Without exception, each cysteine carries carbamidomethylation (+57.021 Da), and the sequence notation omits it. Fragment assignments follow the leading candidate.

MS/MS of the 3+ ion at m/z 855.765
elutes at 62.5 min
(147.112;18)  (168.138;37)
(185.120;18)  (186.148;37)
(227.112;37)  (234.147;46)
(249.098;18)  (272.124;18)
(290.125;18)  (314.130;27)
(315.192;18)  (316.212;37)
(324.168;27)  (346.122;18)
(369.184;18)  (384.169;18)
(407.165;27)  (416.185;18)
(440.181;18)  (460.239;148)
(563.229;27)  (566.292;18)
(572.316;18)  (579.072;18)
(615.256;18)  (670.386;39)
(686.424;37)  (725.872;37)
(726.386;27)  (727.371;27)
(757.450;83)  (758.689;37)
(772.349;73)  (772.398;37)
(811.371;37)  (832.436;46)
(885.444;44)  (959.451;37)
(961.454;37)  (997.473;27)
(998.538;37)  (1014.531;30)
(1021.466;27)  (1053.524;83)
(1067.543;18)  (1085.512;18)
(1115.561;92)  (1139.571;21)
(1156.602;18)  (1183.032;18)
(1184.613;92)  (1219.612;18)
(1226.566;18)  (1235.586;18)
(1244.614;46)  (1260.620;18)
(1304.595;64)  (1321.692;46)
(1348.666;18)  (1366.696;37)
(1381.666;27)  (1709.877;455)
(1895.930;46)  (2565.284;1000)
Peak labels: parent = 2565.284, y4 = 460.239, y10 = 1115.561, b11 = 1184.613, b19(2+) = 1053.524, b7 = 772.349, y15-17(2+) = 832.436, y2 = 234.147, y11 = 1244.614, b12 = 1321.692, b17 = 1895.930, b8 = 885.444, y6 = 670.386, b13(2+) = 725.872, b15-17(2+) = 811.371, b9 = 998.538, y9 = 1014.531, int(SVH) = 324.168, y9-17 = 997.473, y12 = 1381.666, b10-18 = 1067.543, y1 = 147.112, b4 = 416.185, y11-18 = 1226.566
What it could be:
  RDGSQLDLLSVHETSQEPLPESK (firm)
Modified residues: none; Molecular formula: C108H177N31O41; Calculated monoisotopic mass: 2564.2718 Da; Bonds covered: 12 of 22; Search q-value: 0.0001

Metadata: Taxon: Arabidopsis thaliana. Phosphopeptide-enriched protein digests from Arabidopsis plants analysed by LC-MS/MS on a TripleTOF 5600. Proteins were digested with trypsin. The spectra were recorded on TripleTOF 5600.